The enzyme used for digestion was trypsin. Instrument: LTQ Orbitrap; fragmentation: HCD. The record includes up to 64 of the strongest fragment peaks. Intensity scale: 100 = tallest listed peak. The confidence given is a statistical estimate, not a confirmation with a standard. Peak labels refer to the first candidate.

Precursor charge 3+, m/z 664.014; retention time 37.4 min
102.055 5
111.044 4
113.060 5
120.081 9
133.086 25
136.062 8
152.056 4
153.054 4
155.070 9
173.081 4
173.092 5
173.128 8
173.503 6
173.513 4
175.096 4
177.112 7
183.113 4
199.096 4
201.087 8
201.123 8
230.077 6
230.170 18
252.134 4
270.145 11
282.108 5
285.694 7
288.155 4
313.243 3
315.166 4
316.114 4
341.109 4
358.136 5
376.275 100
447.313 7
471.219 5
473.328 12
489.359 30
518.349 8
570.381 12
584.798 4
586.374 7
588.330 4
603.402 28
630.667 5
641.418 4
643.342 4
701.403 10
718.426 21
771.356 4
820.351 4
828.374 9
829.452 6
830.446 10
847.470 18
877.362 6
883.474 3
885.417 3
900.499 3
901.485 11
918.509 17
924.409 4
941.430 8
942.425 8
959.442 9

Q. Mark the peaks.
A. 102.055 is Imm-E, 173.092 is internal-AE-CO, 173.128 is a_2, 183.113 is b_2-H2O, 201.087 is internal-AE, 201.123 is b_2, 230.077 is internal-DN, 230.170 is whole tag, 270.145 is b_3-H2O, 288.155 is b_3, 315.166 is internal-SLN, 316.114 is internal-AED, 358.136 is internal-NQD, 376.275 is y_1, 471.219 is internal-LNQD, 489.359 is y_2, 586.374 is y_3-NH3, 603.402 is y_3, 643.342 is b_6, 701.403 is y_4-NH3, 718.426 is y_4, 830.446 is y_5-NH3, 847.470 is y_5, 900.499 is y_6-H2O, 901.485 is y_6-NH3, 918.509 is y_6, 941.430 is b_9-H2O, 959.442 is b_9

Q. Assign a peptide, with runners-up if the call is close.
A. LSSLNQDNSLAEDNLK[TMT6plex] (near certain)

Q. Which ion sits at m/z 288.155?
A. The peak at m/z 288.155 is the ion b_3, which here means the first 3 residues (LSS), charge 1+.

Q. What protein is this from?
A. Thyroid receptor-interacting protein 11 (TRIP11, Q15643), residues 404 to 419.

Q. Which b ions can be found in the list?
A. b2, b3, b6 and b9.